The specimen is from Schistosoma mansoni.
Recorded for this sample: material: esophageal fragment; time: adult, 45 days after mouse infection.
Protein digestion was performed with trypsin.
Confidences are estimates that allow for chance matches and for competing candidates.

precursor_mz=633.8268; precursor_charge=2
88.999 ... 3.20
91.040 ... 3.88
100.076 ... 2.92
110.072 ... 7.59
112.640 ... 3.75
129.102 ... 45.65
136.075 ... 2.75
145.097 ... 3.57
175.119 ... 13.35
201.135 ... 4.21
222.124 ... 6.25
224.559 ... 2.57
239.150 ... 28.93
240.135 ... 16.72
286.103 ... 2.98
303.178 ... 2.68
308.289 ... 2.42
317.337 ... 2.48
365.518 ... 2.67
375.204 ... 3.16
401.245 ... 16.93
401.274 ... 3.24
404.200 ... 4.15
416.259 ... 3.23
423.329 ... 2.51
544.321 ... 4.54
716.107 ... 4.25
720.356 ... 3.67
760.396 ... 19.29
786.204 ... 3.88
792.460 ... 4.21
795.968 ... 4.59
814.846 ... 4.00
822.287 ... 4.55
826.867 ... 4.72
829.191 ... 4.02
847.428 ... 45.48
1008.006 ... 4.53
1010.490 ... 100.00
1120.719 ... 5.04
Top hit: QKYSSEQLQR
ID confidence: confident
Lower-ranked matches: none in contention
Formula: C53H87N17O19 | Monoisotopic mass: 1265.6364 Da | Precursor error: +2.1 ppm | Intensity explained: 58% | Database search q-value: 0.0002
Peak assignments:
| m/z | ion |
|---|---|
| 175.119 | y1+ |
| 303.178 | y2+ |
| 416.259 | y3+ |
| 544.321 | y4+ |
| 760.396 | y6+ |
| 847.428 | y7+ |
| 1010.490 | y8+ |
| 239.150 | b2-H2O+ |
| 240.135 | b2-NH3+ |
| 136.075 | Imm-Y |